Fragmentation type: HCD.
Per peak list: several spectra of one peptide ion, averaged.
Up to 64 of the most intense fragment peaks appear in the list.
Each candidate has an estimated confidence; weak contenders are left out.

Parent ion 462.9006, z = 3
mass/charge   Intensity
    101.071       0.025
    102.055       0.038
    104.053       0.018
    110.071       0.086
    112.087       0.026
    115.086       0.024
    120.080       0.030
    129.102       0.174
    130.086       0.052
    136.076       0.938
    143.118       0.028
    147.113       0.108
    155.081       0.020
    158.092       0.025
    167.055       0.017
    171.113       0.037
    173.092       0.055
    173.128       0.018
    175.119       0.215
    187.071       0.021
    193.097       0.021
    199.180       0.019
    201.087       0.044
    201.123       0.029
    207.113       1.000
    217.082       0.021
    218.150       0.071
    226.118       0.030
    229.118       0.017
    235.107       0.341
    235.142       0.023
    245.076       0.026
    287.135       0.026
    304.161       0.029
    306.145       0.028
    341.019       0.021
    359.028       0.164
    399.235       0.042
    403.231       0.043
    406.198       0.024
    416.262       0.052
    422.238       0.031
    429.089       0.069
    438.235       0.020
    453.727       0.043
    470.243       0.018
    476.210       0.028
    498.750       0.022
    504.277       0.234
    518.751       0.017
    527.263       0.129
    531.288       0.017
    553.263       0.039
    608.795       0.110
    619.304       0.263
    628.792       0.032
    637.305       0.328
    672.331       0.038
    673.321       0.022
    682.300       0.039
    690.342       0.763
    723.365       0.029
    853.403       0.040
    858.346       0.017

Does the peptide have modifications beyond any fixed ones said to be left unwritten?
Negative.

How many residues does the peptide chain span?
12 residues long.

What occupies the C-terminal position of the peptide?
R, that is, arginine.

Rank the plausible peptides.
LGYGGHRDDLQR
How sure: almost certain

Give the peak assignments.
175.119 → y1
416.262 → y3
531.288 → y4
470.243 → y7++
498.750 → y8++
527.263 → y9++
608.795 → y10++
406.198 → y10+++
637.305 → y11++
171.113 → b2
158.092 → y1-NH3
399.235 → y3-NH3
518.751 → y9-NH3++
628.792 → y11-NH3++
723.365 → b7-H2O
143.118 → a2
101.071 → immonium Q
110.071 → immonium H
112.087 → immonium R-NH3
136.076 → immonium Y